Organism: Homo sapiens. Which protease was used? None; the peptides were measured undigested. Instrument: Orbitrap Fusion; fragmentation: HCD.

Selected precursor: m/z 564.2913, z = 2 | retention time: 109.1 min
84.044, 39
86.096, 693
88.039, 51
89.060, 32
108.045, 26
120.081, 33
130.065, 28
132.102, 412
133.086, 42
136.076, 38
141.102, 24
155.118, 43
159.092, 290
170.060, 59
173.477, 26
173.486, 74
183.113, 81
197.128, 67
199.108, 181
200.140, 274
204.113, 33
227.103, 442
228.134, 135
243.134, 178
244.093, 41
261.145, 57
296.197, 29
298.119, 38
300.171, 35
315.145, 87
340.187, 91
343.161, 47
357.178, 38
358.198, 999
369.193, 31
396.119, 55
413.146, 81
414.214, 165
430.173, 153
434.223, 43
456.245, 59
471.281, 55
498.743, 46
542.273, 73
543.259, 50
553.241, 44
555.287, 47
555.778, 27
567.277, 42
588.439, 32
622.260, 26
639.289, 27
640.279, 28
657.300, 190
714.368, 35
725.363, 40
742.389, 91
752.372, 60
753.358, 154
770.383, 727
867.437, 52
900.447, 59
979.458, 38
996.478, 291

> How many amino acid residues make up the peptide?
Residue count: 9.

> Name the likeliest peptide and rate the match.
NLWQDLPEI
Probability: 99%

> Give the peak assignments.
y1 (132.102); y2 (261.145); y3 (358.198); y4 (471.281); y6 (714.368); y7 (900.447); b2 (228.134); b3 (414.214); b4 (542.273); b5 (657.300); b6 (770.383); b7 (867.437); b8 (996.478); y2-H2O (243.134); y3-H2O (340.187); b5-H2O (639.289); b5-NH3 (640.279); b6-H2O (752.372); b6-NH3 (753.358); b8-NH3 (979.458); a2 (200.140); a6 (742.389); prec-H2O++ (555.287); prec-NH3++ (555.778); int. PE-CO (199.108); int. PE (227.103); int. QD (244.093); int. LW (300.171); int. WQ (315.145); int. QDL (357.178); int. WQD (430.173); int. LWQD (543.259); immonium E-H2O (84.044); immonium L/I (86.096); immonium D (88.039); immonium W (159.092)